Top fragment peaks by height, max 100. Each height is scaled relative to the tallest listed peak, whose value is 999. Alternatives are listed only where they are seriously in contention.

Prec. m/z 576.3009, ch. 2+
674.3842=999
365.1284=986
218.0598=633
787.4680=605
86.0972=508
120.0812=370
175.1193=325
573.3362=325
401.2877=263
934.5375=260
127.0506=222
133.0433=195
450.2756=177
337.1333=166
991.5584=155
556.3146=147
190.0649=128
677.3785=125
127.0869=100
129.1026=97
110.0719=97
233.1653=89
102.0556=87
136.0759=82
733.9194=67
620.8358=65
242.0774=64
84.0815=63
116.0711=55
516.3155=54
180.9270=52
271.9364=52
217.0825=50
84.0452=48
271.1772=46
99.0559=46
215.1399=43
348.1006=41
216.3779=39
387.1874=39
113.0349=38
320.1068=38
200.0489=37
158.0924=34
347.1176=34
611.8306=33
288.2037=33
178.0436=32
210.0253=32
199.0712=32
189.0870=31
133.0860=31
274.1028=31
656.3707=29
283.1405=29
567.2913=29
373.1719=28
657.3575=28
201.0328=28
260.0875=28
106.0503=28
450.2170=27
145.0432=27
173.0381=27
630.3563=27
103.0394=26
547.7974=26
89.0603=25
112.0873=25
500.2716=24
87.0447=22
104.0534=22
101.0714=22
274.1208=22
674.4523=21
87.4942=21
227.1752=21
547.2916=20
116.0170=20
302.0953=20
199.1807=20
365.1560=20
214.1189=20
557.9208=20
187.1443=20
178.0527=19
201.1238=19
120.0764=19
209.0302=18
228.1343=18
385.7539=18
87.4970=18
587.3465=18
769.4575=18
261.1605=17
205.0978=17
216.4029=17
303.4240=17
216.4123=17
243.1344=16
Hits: {"C[+57.0215]GFITGDLLR": "99%"}
Formula: C50H82N14O15S
Theoretical neutral mass: 1150.5805 Da
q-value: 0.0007
Protein's organism: Candidatus Nitrospira
Observed mass: 1150.587 Da
Order not fixed by the main ion series: none
Identified fragments: {"86.0972": "imm(L/I)", "112.0873": "imm(R-NH3)", "120.0812": "imm(F)", "133.0433": "a1", "158.0924": "y1-NH3", "175.1193": "y1", "187.1443": "internal-IT-CO", "190.0649": "a2", "199.1807": "internal-LL-CO", "200.0489": "b2-H2O", "205.0978": "internal-GF", "215.1399": "internal-IT", "218.0598": "b2", "227.1752": "internal-LL", "233.1653": "internal-FI-CO", "261.1605": "internal-FI", "271.1772": "y2-NH3", "274.1028": "internal-TGD", "288.2037": "y2", "337.1333": "a3", "347.1176": "b3-H2O", "365.1284": "b3", "387.1874": "internal-ITGD", "401.2877": "y3", "516.3155": "y4", "556.3146": "y5-NH3", "567.2913": "p-H2O++", "573.3362": "y5", "656.3707": "y6-H2O", "657.3575": "y6-NH3", "674.3842": "y6", "769.4575": "y7-H2O", "787.4680": "y7", "934.5375": "y8", "991.5584": "y9"}

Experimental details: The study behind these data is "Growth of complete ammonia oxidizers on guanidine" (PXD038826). Organism of origin: Candidatus Nitrospira inopinata. Peptides were generated by digestion with trypsin. Spectra were recorded on Q Exactive HF using HCD fragmentation.